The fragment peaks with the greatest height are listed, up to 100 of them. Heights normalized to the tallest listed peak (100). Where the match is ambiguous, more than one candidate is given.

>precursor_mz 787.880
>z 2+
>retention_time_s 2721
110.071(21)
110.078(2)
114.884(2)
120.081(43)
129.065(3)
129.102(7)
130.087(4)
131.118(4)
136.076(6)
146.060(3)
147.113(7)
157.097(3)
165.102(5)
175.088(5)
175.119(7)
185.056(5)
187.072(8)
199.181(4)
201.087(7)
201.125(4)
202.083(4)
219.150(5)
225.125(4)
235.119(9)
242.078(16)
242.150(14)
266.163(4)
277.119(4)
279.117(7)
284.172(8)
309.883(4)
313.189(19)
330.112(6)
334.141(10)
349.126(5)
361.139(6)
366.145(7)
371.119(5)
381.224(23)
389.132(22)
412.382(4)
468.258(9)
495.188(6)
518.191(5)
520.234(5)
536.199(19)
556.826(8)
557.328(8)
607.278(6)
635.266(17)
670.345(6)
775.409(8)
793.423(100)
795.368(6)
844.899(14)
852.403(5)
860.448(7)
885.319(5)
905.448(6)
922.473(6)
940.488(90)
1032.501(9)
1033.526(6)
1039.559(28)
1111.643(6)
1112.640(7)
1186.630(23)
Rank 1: N(deam)SGEFVFPLDSPHK [secure, 99%]
Bonds covered: 8 of 13
Protein's organism: Homo sapiens
Precursor neutral mass: 1573.745 Da
Ion assignments:
ion	m/z
y1	147.113
y2	284.172
y3	381.224
y4	468.258
y7	793.423
y8	940.488
y9	1039.559
y10	1186.630
b4	389.132
b5	536.199
b6	635.266
y1-H2O	129.102
y1-NH3	130.087
y2-H2O	266.163
y7-H2O	775.409
y8-H2O	922.473
b2-H2O	185.056
b3-H2O	242.078
b4-H2O	371.119
b5-H2O	518.191
a4	361.139
a6	607.278
internal-GE	187.072
internal-PH	235.119
internal-EF	277.119
internal-GEF	334.141
imm H	110.071
imm F	120.081

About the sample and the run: Organism(s): Homo sapiens. For these spectra the fragmentation method was HCD.